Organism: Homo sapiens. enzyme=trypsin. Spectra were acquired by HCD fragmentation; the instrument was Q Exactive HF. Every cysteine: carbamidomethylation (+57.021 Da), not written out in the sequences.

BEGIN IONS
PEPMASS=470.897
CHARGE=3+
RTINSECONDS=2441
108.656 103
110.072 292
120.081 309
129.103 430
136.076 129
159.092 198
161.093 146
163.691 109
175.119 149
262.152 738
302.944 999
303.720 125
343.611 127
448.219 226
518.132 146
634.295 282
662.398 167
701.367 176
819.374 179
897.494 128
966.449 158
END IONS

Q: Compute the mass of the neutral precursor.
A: 1409.669 Da. Working: subtract the proton mass 1.00728 from the m/z, then multiply by 3.

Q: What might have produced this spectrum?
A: TSQKFGQWADSR, firm

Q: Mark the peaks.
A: 175.119 -> y(1), 262.152 -> y(2), 448.219 -> y(4), 634.295 -> y(5), 819.374 -> y(7), 966.449 -> y(8), 161.093 -> a(2), 120.081 -> imm(F), 159.092 -> imm(W)

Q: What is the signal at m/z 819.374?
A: m/z 819.374, ion y(7), the last 7 residues (GQWADSR), charge 1+.

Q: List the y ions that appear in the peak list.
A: y1, y2, y4, y5, y7 and y8.